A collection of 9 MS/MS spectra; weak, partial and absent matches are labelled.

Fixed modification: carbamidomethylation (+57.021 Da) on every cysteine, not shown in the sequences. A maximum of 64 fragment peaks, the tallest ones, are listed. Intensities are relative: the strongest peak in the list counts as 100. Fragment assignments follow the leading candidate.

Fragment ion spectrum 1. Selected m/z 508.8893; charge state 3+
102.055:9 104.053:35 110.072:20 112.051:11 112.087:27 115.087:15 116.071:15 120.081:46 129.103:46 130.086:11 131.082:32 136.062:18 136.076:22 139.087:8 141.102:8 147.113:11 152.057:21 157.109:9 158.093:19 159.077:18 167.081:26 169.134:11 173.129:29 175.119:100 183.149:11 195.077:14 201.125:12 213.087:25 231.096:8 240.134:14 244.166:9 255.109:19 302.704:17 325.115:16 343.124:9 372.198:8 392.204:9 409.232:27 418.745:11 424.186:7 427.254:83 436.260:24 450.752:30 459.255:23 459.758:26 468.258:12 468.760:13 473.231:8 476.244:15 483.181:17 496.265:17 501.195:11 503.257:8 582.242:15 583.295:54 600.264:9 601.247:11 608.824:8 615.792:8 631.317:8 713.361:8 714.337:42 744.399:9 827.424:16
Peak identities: 175.119: y1 +R; 409.232: y3 +PH; 496.265: y4 +S; 583.295: y5 +S; 714.337: y6 +M; 827.424: y7 +L; 159.077: b2 +SA; 157.109: y1-H2O; 158.093: y1-NH3; 392.204: y3-NH3; 343.124: b4-H3PO4; 501.195: b6-H3PO4; 600.264: b7-H3PO4; 131.082: a2; 104.053: Imm-M; 110.072: Imm-H; 112.087: Imm-R-NH3
Proposed peptides:
1. SAS[Phospho]DGTVLMSSPHR | 70%
2. S[Phospho]ASDGTVLMSSPHR | 15%
3. SASDGT[Phospho]VLMSSPHR | 10%
The site of the modification is ambiguous.
Observed mass: 1523.646 Da

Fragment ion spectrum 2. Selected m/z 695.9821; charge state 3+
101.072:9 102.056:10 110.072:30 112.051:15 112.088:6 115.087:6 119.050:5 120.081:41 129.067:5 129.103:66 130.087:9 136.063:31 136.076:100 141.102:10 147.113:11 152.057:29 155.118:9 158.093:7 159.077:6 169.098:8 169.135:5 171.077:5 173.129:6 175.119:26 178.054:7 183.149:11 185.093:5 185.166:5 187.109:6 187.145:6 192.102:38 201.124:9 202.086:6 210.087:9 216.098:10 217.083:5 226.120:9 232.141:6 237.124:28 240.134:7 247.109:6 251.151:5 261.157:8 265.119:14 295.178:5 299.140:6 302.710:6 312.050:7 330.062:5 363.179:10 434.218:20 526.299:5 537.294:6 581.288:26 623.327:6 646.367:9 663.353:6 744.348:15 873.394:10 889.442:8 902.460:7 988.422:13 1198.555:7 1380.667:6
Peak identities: 175.119: y1 +R; 232.141: y2 +G; 363.179: y3 +M; 434.218: y4 +A; 581.288: y5 +F; 744.348: y6 +Y; 873.394: y7 +E; 988.422: y8 +D; 1198.555: y10 +PL; 265.119: b2 +YT; 158.093: y1-NH3; 1380.667: y12-H3PO4; 247.109: b2-H2O; 237.124: a2; 101.072: Imm-Q; 102.056: Imm-E; 112.088: Imm-R-NH3; 120.081: Imm-F; 136.076: Imm-Y
Proposed peptides:
1. YTSQKLS[Phospho]PLDEYFAMGR | 95%
Bonds covered: 10 of 16
Observed mass: 2084.924 Da

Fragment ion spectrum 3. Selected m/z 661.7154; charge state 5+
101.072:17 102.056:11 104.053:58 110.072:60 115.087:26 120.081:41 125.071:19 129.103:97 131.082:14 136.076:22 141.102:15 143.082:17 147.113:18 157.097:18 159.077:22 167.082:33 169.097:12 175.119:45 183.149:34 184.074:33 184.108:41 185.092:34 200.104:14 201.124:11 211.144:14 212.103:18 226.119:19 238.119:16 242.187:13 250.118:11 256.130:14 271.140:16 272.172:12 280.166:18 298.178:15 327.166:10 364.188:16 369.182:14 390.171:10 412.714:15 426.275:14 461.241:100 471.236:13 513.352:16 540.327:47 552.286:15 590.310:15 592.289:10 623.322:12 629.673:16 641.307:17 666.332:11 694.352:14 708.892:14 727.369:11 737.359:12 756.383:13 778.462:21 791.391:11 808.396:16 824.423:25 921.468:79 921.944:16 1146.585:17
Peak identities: no ion series assigned
Proposed peptides: none found
Observed mass: 3303.541 Da

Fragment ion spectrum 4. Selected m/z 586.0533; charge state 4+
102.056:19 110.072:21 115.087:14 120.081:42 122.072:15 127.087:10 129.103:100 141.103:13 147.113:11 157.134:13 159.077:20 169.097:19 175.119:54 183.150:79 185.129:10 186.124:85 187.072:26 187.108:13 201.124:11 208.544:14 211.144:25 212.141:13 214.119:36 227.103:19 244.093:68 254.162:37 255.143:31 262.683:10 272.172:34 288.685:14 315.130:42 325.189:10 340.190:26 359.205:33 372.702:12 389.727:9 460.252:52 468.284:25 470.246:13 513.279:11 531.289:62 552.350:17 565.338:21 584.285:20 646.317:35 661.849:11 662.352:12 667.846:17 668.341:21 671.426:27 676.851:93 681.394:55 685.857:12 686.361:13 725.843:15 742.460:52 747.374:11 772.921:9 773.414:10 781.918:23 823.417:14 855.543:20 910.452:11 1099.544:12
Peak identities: 175.119: y1 +R; 272.172: y2 +P; 359.205: y3 +S; 460.252: y4 +T; 531.289: y5 +A; 646.317: y6 +D; 725.843: y13++; 214.119: b2 +NV; 552.350: b5 +KPI; 681.394: b6 +E; 389.727: b7++ +P; 470.246: b12+++; 254.162: y2-H2O; 255.143: y2-NH3; 513.279: y5-H2O; 1099.544: y11-H3PO4; 676.851: y13-H3PO4++; 781.918: y15-H3PO4++; 325.189: b3-NH3; 186.124: a2; 159.077: DA-CO internal; 169.097: SV-H2O internal; 183.150: PI-CO internal; 187.072: DA internal; 187.108: SV internal; 201.124: VT internal; 211.144: PI internal; 227.103: EP internal; 340.190: PIE internal; 468.284: KPIE internal; 102.056: Imm-E
Proposed peptides:
1. NVKPIEPIPRPS[Phospho]SVTDATSPR | 45%
2. NVKPIEPIPRPSS[Phospho]VTDATSPR | 45%
3. NVKPIEPIPRPSSVT[Phospho]DATSPR | 5%
The site of the modification is ambiguous.
Observed mass: 2340.184 Da

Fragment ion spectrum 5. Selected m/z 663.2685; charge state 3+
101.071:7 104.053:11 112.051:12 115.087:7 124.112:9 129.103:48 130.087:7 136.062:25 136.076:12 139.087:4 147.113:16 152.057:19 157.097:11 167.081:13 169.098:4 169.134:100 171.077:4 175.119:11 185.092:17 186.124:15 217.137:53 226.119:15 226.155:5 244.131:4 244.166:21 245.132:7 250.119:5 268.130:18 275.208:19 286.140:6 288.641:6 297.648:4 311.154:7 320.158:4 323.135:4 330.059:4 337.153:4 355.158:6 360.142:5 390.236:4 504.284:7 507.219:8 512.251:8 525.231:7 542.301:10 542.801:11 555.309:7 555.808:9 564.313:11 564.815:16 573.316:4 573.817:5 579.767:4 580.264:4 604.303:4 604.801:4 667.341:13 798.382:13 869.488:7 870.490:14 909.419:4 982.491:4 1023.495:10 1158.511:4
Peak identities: 147.113: y1 +K; 275.208: y2 +K; 390.236: y3 +D; 504.284: y4 +N; 667.341: y5 +Y; 798.382: y6 +M; 1023.495: y8 +PQ; 512.251: y8++; 245.132: b2 +LM; 129.103: y1-H2O; 130.087: y1-NH3; 244.131: y4-NH3++; 909.419: y7-NH3; 217.137: a2; 101.071: Imm-Q; 104.053: Imm-M; 136.076: Imm-Y
Proposed peptides:
1. LMPS[Phospho]TSST[Phospho]PQMYNDKK | 15%
2. LMPS[Phospho]TSS[Phospho]TPQMYNDKK | 15%
3. LMPSTSS[Phospho]T[Phospho]PQMYNDKK | 10%
4. LMPSTS[Phospho]ST[Phospho]PQMYNDKK | 10%
The site of the modification is ambiguous.
Observed mass: 1986.784 Da

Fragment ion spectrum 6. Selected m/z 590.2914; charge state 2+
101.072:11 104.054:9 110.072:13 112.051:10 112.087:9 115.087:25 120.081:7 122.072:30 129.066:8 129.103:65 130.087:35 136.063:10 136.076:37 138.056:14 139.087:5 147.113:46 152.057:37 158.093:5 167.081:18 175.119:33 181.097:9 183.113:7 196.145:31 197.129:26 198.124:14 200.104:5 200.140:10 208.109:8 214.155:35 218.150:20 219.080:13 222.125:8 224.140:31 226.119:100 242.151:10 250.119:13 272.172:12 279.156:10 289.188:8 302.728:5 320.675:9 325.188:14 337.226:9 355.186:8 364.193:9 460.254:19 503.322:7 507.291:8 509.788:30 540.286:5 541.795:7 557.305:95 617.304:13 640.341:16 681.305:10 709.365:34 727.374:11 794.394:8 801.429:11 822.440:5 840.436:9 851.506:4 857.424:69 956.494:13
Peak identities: 175.119: y1 +R; 460.254: y4 +PTS; 557.305: y5 +P; 279.156: y5++; 242.151: b2 +QL; 158.093: y1-NH3; 540.286: y5-NH3; 640.341: y6-H3PO4; 320.675: y6-H3PO4++; 727.374: y7-H3PO4; 364.193: y7-H3PO4++; 224.140: b2-H2O; 337.226: b3-H2O; 101.072: a1; 214.155: a2; 112.087: Imm-R-NH3
Proposed peptides:
1. QLLST[Phospho]PPTSR | 90%
2. QLLS[Phospho]TPPTSR | 5%
The site of the modification is ambiguous.
Bonds covered: 4 of 9
Observed mass: 1178.568 Da

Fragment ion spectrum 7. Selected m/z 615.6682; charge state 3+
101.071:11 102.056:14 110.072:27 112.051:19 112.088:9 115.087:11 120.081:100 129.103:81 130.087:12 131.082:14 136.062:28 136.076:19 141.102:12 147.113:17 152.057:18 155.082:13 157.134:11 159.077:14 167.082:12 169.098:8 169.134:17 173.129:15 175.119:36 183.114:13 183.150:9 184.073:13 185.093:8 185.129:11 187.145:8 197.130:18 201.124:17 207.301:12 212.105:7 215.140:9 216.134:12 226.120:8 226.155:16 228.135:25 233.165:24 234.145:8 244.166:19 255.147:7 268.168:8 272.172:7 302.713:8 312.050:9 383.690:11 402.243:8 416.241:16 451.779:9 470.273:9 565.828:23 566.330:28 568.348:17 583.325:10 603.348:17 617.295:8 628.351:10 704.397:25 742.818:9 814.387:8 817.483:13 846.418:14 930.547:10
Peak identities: no ion series assigned
Proposed peptides: unassigned
Observed mass: 1843.983 Da

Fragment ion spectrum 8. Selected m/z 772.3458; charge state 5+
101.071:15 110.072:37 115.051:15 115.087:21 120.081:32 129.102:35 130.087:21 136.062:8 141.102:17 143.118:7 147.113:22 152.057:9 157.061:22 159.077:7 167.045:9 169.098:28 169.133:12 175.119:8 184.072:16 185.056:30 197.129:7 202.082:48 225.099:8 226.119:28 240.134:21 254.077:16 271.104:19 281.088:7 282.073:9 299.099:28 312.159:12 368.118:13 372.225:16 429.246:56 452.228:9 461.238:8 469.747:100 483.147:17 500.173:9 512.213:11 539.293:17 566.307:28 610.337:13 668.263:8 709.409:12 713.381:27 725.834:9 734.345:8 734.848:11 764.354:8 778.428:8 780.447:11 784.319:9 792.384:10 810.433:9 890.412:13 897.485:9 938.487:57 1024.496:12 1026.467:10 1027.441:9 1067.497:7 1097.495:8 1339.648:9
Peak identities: no ion series assigned
Proposed peptides: unknown
Observed mass: 3856.693 Da

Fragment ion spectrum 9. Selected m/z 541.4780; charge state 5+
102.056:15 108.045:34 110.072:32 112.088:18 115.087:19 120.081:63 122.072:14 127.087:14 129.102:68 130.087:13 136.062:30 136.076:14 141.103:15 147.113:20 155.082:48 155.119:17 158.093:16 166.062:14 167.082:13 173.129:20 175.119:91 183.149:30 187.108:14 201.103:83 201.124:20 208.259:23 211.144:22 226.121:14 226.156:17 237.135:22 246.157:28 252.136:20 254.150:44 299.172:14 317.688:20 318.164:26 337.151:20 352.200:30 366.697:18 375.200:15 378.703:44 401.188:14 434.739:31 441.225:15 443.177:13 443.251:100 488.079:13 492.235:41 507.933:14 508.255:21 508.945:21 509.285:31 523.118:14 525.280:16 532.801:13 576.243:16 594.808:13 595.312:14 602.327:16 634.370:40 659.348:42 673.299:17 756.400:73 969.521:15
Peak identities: no ion series assigned
Proposed peptides: no reliable match
Observed mass: 2702.354 Da

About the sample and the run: Taxonomy: Neurospora crassa. The experiment used Q Exactive as its mass spectrometer.